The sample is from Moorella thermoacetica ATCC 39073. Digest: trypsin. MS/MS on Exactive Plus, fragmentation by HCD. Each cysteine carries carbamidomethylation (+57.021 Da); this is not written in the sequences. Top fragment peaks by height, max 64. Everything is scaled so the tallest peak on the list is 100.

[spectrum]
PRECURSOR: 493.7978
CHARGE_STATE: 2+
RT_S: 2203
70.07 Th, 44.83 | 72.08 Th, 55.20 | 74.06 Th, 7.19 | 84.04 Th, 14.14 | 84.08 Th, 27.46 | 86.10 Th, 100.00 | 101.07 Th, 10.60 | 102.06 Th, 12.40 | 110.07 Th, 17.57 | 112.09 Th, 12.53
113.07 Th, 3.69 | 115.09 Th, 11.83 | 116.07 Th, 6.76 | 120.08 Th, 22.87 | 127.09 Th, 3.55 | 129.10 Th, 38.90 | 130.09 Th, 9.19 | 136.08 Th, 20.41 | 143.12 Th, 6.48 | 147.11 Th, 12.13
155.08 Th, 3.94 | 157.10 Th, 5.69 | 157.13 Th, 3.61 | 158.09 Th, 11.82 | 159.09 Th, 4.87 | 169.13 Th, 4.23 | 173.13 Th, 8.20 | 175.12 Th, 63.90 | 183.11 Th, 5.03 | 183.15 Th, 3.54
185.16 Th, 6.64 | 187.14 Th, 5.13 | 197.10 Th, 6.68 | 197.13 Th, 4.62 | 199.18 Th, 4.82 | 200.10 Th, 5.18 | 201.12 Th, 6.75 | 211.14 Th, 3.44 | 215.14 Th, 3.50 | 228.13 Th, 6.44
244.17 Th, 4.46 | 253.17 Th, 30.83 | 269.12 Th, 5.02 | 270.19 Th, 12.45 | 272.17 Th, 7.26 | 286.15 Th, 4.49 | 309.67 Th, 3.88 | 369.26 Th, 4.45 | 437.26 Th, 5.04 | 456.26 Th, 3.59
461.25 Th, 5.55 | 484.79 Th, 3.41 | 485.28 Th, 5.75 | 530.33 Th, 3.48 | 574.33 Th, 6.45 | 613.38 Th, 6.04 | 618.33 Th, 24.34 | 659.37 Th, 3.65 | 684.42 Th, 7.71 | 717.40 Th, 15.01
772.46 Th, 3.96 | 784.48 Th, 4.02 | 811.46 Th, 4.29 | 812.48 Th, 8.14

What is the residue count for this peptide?
Peptide length = 8 residues.

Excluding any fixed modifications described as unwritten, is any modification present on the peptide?
Modifications to report: none.

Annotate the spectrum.
imm P at 70.07, imm V at 72.08, imm Q-NH3 at 84.04, imm L/I at 86.10, imm Q at 101.07, imm R-NH3 at 112.09, imm F at 120.08, y1-NH3 at 158.09, int(VP-CO) at 169.13, y1 at 175.12, int(VP) at 197.13, int(AQ) at 200.10, b2-NH3 at 253.17, b2 at 270.19, y2-NH3 at 286.15, y5²⁺ at 309.67, b3 at 369.26, y7²⁺ at 437.26, p-H2O²⁺ at 484.79, p-NH3²⁺ at 485.28, b5 at 613.38, y5 at 618.33, b6 at 684.42, y6 at 717.40, a7 at 784.48, b7 at 812.48

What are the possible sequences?
IRVPFAQR [very strong]

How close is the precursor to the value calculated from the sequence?
m/z (calc) = 493.7983; error = -1.1 ppm.

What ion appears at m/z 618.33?
m/z 618.33 is assigned as y5, that is, the last 5 residues (PFAQR), charge 1+.

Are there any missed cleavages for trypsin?
1 missed: after R2.

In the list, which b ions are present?
b2, b3, b5, b6 and b7.